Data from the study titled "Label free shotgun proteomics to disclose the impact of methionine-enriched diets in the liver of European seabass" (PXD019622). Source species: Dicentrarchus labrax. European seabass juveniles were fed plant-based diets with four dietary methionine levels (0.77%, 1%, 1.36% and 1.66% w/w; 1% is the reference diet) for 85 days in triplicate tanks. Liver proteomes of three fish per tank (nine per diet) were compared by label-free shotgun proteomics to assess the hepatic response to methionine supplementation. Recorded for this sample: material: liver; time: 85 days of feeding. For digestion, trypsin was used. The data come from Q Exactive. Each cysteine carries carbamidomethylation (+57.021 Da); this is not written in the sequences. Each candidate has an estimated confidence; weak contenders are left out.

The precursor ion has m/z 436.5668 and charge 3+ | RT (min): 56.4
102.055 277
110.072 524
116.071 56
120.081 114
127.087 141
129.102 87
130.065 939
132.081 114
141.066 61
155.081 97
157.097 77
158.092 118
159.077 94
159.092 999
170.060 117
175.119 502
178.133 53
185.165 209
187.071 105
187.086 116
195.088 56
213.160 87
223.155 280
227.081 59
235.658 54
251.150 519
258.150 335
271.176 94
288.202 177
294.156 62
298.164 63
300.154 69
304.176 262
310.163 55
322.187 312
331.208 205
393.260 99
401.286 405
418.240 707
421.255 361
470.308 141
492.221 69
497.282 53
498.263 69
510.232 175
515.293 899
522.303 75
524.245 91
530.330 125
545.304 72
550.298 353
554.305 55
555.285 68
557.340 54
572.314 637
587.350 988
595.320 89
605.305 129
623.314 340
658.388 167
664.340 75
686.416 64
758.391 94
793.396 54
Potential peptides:
* HLAVEWGPSGVR	near certain, 99%
Chemical formula: C59H90N18O16
Calculated monoisotopic mass: 1306.6782 Da
Share of listed intensity explained: 59%
Cleavages seen: 9 of 11
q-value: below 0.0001
Protein match: Peroxisomal 2,4-dienoyl-CoA reductase [(3E)-enoyl-CoA-producing] (decr2, A0A8C4GJ35)
Position in protein: 198-209
Taxon: Dicentrarchus labrax
Precursor neutral mass: 1306.679 Da
Order not fixed by the main ion series: H1-L2, G10-V11
Interpreted peaks:
102.055 imm(E)
110.072 imm(H)
127.087 int(GP-CO)
129.102 int(GV-CO)
155.081 int(GP)
157.097 int(GV)
158.092 y1-NH3
159.092 imm(W)
175.119 y1
223.155 a2
251.150 b2
258.150 y5 2+
300.154 int(AVE)
304.176 b3-H2O
322.187 b3
331.208 y3
393.260 a4
418.240 y4
421.255 b4
497.282 y5-H2O
498.263 y5-NH3
515.293 y5
522.303 a5
550.298 b5
554.305 y6-H2O
555.285 y6-NH3
572.314 y6
758.391 y7
793.396 b7